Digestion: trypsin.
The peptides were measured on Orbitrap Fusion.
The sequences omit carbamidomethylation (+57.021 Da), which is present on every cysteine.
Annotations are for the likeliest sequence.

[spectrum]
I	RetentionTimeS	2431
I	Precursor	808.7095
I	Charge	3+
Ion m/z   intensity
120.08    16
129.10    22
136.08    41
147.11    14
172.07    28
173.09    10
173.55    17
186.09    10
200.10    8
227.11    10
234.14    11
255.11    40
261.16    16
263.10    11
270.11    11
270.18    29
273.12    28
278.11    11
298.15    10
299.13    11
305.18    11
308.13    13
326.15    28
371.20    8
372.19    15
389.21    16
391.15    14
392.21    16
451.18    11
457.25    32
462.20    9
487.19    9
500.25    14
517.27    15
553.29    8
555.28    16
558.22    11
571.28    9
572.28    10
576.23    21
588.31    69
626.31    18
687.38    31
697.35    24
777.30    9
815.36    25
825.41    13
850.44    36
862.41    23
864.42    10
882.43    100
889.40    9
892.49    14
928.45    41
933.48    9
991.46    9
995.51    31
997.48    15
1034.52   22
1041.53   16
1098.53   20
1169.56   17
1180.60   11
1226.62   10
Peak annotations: {"y1-18": 129.10, "immonium Y": 136.08, "y1": 147.11, "b2": 172.07, "b3-18": 255.11, "y2": 261.16, "b3": 273.12, "b4-18": 326.15, "y3-18": 371.20, "y3-17": 372.19, "y3": 389.21, "TAYD internal": 451.18, "y4-17": 500.25, "y4": 517.27, "y5-17": 571.28, "y5": 588.31, "y6": 687.38, "b8-17": 777.30, "y7": 850.44, "b9-18": 889.40, "y8-64": 933.48, "y8": 997.48, "y9-64": 1034.52, "y9": 1098.53, "y10": 1169.56}
Peptide candidates:
  GNTAYDTALYNAATM[Oxidation]YVAQQNK 0.99
PTMs: oxidation on M15; Chemical formula: C104H158N28O37S; Calculated mass: 2423.1063 Da; Precursor mass error: +0.1 ppm; Matched intensity: 44%; Bonds covered: 12 of 21; Observed mass: 2423.107 Da